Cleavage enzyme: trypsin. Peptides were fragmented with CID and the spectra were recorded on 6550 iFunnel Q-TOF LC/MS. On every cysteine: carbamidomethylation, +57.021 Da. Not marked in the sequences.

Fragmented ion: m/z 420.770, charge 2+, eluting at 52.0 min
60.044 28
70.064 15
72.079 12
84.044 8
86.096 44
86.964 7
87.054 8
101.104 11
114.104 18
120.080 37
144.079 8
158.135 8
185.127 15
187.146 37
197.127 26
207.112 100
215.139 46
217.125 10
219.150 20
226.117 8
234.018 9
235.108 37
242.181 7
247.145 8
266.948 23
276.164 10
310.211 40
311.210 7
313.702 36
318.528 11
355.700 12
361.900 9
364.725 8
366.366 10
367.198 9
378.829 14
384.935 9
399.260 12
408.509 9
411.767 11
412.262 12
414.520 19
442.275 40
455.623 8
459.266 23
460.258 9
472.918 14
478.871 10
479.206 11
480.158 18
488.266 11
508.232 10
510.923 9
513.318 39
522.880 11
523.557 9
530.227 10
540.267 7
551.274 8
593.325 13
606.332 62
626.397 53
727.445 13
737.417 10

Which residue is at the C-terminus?
R (arginine).

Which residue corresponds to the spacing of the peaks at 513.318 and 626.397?
That is a gap of 113.079, so it matches leucine or isoleucine (L/I) (residue mass 113.084).

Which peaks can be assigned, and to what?
y6 626.397; b2 215.139; immonium L/I 86.096; y4 442.275; b3-H2O 310.211; y5 513.318; a2 187.146; y6++ 313.702; b2-H2O 197.127; immonium P 70.064; y7 727.445; b4 399.260; precursor-H2O++ 411.767

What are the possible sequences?
LTLAGLPR
Confidence: 0.95
Could also be: nothing close